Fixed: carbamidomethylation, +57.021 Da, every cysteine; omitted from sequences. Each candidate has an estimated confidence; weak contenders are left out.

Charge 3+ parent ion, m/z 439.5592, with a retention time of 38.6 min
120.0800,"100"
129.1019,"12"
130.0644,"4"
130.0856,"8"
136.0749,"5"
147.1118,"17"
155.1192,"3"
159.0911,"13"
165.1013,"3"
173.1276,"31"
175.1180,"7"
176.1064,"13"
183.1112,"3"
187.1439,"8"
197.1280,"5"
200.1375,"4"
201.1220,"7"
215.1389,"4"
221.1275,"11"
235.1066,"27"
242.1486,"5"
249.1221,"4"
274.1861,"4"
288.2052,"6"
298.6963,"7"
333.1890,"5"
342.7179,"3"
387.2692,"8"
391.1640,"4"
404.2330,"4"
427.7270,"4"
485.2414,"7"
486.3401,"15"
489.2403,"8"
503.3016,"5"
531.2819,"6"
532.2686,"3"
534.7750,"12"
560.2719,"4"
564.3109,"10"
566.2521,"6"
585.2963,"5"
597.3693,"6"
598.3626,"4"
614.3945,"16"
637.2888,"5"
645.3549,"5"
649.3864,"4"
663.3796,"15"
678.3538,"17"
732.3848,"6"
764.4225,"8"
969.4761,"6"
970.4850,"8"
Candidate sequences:
1. FTVDDHVVAWK (99%)
PTMs: none
Monoisotopic mass: 1315.6561 Da
Error: -0.2 ppm
Explained intensity: 41%
Bond coverage: 8 of 10
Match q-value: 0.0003
Peak labels: 120.0800 -> immonium F, 129.1019 -> y1-H2O, 130.0856 -> y1-NH3, 147.1118 -> y1, 159.0911 -> immonium W, 221.1275 -> a2, 249.1221 -> b2, 333.1890 -> y2, 404.2330 -> y3, 427.7270 -> y7++, 485.2414 -> y8++, 503.3016 -> y4, 534.7750 -> y9++, 585.2963 -> y10++, 969.4761 -> y8

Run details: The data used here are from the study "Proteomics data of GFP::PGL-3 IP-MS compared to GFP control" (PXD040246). In terms of species, the sample is from Caenorhabditis elegans. Immunoprecipitation-mass spectrometry was used to identify protein components of PGL granules in heat-stressed Caenorhabditis elegans embryos. GFP::PGL-3 was pulled down with GFP-Trap beads from extracts of embryos grown at 26 °C and compared with a GFP-only control pull-down. Conditions of this sample: material: embryos; treatment: heat stress (26 °C); extract: GFP-Trap immunoprecipitation. The protease used was trypsin. Mass spectrometer Orbitrap Exploris 480, fragmentation HCD.